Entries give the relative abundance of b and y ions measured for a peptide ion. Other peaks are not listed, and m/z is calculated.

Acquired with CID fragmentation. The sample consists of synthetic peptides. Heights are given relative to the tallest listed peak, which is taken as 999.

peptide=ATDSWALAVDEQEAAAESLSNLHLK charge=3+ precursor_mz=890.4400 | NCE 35
260.197 1 y(2)
288.119 3 b(3)
356.211 1 y(6)^2+
375.151 11 b(4)
397.256 10 y(3)
456.269 4 y(8)^2+
510.340 7 y(4)
520.790 6 y(9)^2+
556.309 3 y(10)^2+
561.230 41 b(5)
591.828 4 y(11)^2+
624.383 8 y(5)
627.346 9 y(12)^2+
632.267 63 b(6)
691.867 7 y(13)^2+
711.415 28 y(6)
745.352 100 b(7)
816.389 129 b(8)
820.418 70 y(15)^2+
824.499 16 y(7)
877.931 461 y(16)^2+
911.531 23 y(8)
915.457 57 b(9)
927.466 759 y(17)^2+
962.984 999 y(18)^2+
1019.526 715 y(19)^2+
1030.484 17 b(10)
1040.573 18 y(9)
1055.045 809 y(20)^2+
1111.611 19 y(10)
1148.084 177 y(21)^2+
1159.527 2 b(11)
1182.648 14 y(11)
1191.600 70 y(22)^2+
1205.562 6 b(23)^2+
1253.685 15 y(12)
1262.104 5 b(24)^2+
1287.585 2 b(12)
1299.638 1 y(24)^2+
1382.727 3 y(13)
1416.628 3 b(13)
1487.665 1 b(14)
1510.786 1 y(14)
1558.702 1 b(15)
1629.739 1 b(16)
1639.829 1 y(15)
1754.856 1 y(16)
1845.814 1 b(18)
1924.961 1 y(18)
1958.898 1 b(19)

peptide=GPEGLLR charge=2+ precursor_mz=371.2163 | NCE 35
155.081 320 b(2)
175.119 140 y(1)
229.658 1 y(4)^2+
284.124 307 b(3)
288.203 219 y(2)
294.179 16 y(5)^2+
341.146 42 b(4)
342.706 319 y(6)^2+
401.287 133 y(3)
454.230 76 b(5)
458.309 999 y(4)
567.314 61 b(6)
587.351 574 y(5)
684.404 1 y(6)

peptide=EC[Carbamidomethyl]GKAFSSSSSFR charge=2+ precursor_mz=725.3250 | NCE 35
290.081 27 b(2)
322.187 17 y(2)
347.102 18 b(3)
347.155 18 b(6)^2+
379.177 12 y(7)^2+
409.219 71 y(3)
434.187 7 b(8)^2+
475.197 45 b(4)
488.230 17 y(9)^2+
496.251 73 y(4)
521.219 29 b(10)^2+
546.234 64 b(5)
552.278 139 y(10)^2+
580.788 211 y(11)^2+
583.283 95 y(5)
638.269 38 b(12)^2+
660.804 564 y(12)^2+
670.315 385 y(6)
693.302 647 b(6)
757.348 491 y(7)
780.334 37 b(7)
867.367 32 b(8)
904.416 737 y(8)
954.399 43 b(9)
975.453 999 y(9)
1041.431 13 b(10)
1103.548 31 y(10)
1128.463 16 b(11)
1160.569 121 y(11)
1275.531 28 b(12)
1320.600 3 y(12)

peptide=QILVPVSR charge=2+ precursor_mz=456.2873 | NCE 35
175.119 260 y(1)
229.640 88 y(4)^2+
242.150 403 b(2)
262.151 153 y(2)
279.174 21 y(5)^2+
335.716 47 y(6)^2+
355.234 187 b(3)
361.219 67 y(3)
392.258 58 y(7)^2+
454.302 8 b(4)
458.272 33 y(4)
551.355 12 b(5)
557.341 323 y(5)
650.424 32 b(6)
670.425 999 y(6)
737.456 7 b(7)
783.509 21 y(7)

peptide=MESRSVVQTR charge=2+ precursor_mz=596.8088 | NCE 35
175.119 12 y(1)
261.090 14 b(2)
276.167 12 y(2)
296.131 2 b(5)^2+
301.685 1 y(5)^2+
345.201 1 y(6)^2+
345.666 1 b(6)^2+
348.122 5 b(3)
395.200 5 b(7)^2+
404.225 24 y(3)
423.251 7 y(7)^2+
459.229 5 b(8)^2+
466.767 999 y(8)^2+
503.294 36 y(4)
504.223 34 b(4)
509.753 4 b(9)^2+
531.289 12 y(9)^2+
591.255 8 b(5)
602.362 22 y(5)
689.394 104 y(6)
690.324 40 b(6)
789.392 55 b(7)
845.495 2 y(7)
917.451 45 b(8)
932.527 3 y(8)
1018.499 35 b(9)
1061.570 1 y(9)

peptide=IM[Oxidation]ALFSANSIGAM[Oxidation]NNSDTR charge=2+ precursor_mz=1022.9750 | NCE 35
332.164 55 b(3)
391.194 17 y(3)
445.248 49 b(4)
478.226 41 y(4)
591.264 6 y(11)^2+
592.269 125 y(5)
592.316 125 b(5)
648.286 8 y(12)^2+
679.348 26 b(6)
683.804 1 y(13)^2+
706.311 81 y(6)
727.320 32 y(14)^2+
750.385 66 b(7)
800.855 22 y(15)^2+
853.347 200 y(7)
857.397 4 y(16)^2+
864.428 76 b(8)
892.915 27 y(17)^2+
924.384 124 y(8)
951.460 67 b(9)
966.433 16 y(18)^2+
981.405 999 y(9)
1064.544 176 b(10)
1094.490 172 y(10)
1121.566 19 b(11)
1181.521 214 y(11)
1192.603 57 b(12)
1295.564 235 y(12)
1366.602 170 y(13)
1453.634 347 y(14)
1453.681 347 b(14)
1567.724 26 b(15)
1600.702 189 y(15)
1713.786 27 y(16)
1769.783 73 b(17)
1870.831 17 b(18)

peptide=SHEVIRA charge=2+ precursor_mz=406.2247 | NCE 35
225.098 585 b(2)
227.108 6 b(4)^2+
246.156 31 y(2)
283.650 6 b(5)^2+
294.179 3 y(5)^2+
354.141 180 b(3)
359.240 100 y(3)
361.701 122 b(6)^2+
362.709 246 y(6)^2+
453.209 45 b(4)
458.309 285 y(4)
566.293 24 b(5)
587.351 999 y(5)
722.394 4 b(6)
724.410 2 y(6)